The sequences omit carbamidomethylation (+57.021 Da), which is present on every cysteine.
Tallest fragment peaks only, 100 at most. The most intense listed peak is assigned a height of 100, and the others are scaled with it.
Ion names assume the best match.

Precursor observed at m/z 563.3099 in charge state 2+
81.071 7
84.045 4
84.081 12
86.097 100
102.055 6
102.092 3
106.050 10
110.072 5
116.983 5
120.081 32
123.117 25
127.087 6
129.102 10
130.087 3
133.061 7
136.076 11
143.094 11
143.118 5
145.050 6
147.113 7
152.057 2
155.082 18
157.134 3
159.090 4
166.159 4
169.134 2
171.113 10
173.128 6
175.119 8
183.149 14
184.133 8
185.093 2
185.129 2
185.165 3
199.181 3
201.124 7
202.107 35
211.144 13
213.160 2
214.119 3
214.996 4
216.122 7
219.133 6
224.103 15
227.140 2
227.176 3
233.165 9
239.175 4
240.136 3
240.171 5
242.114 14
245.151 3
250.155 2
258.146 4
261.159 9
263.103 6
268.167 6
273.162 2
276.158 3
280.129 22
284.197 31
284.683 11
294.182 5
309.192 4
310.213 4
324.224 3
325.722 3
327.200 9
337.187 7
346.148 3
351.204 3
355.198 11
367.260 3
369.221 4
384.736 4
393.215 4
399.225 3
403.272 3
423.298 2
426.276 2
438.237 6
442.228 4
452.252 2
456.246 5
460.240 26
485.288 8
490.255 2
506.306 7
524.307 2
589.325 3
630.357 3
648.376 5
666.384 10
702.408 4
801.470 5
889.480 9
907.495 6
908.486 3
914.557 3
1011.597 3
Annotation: y1 106.050, y2 219.133, y5 460.240, b2 155.082, b3 268.167, b5 456.246, b7 666.384, b10 907.495, y2-H2O 201.124, y5-H2O 442.228, b3-H2O 250.155, b4-H2O 351.204, b5-H2O 438.237, b7-H2O 648.376, b10-H2O 889.480, a2 127.087, a3 240.171, int PGS-H2O 224.103, int GSI-H2O 240.136, int PGS 242.114, int GSI 258.146, int LPGS 355.198, int PITS 399.225, int PLPGS 452.252, imm. L/I 86.097
Plausible peptides:
1. GPITSPLPGSIS: 99%
Elemental formula: C50H84N12O17
Explained intensity: 36%
Backbone bonds with an ion: 6 of 11
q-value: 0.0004
Protein's organism: Ectocarpus siliculosus
Precursor neutral mass: 1124.605 Da
Order not fixed by the main ion series: G1-P2, T4-S5, P6-L7, P8-S10
Probably mixed in: IPLVLVVDEK/2 at m/z 562.85, with y1 147.113, b2 211.144, y2 276.158, b4 423.298, y4 490.255, y6 702.408, y7 801.470, y8 914.557

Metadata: Organism of origin: Ectocarpus siliculosus. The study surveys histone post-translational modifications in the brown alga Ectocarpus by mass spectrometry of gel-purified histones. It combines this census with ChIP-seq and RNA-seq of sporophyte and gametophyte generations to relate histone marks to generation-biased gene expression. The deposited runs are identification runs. Sample details: strain: Ec32; material: histones from isolated nuclei; extract: acid-extracted histones, SDS-PAGE gel band, protease digest. Protease for the digest: trypsin. MS2 spectra: HCD, acquired on Q Exactive HF-X.